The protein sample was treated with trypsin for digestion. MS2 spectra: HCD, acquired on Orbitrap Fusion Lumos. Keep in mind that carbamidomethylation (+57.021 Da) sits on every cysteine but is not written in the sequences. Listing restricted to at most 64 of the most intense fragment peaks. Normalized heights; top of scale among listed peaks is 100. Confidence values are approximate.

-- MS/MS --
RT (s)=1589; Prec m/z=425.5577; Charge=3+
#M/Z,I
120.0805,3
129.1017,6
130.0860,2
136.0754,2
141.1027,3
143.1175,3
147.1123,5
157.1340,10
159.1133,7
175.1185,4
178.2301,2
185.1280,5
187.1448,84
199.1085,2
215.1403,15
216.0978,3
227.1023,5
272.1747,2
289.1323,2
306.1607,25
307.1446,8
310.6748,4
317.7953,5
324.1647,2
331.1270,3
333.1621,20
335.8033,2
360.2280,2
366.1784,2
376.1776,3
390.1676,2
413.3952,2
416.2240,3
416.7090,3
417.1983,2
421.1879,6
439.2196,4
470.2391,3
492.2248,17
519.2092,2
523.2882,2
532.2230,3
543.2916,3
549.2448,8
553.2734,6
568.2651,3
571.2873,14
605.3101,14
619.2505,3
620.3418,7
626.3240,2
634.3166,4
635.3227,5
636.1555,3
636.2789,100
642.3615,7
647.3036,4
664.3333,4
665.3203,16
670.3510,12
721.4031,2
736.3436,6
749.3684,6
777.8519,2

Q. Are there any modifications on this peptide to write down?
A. No modification to report.

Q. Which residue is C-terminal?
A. K = lysine.

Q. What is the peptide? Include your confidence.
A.
* RPSETVIGQCK: confident, 99%

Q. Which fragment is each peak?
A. y1-H2O (129.10) | y1-NH3 (130.09) | y1 (147.11) | y2-H2O (289.13) | y2 (307.14) | b3-NH3 (324.16) | b4 (470.24) | y4 (492.22) | a5 (543.29) | b5-H2O (553.27) | b5 (571.29) | y5 (605.31) | a6 (642.36) | b6 (670.35)

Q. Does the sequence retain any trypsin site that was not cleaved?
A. It has none.

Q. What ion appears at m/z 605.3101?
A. m/z 605.3101 is due to y5, that is, the last 5 residues (IGQCK), charge 1+.

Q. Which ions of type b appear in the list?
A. b4, b5 and b6.

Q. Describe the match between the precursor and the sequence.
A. From the calculated m/z, 425.5556, an error of +5.0 ppm follows.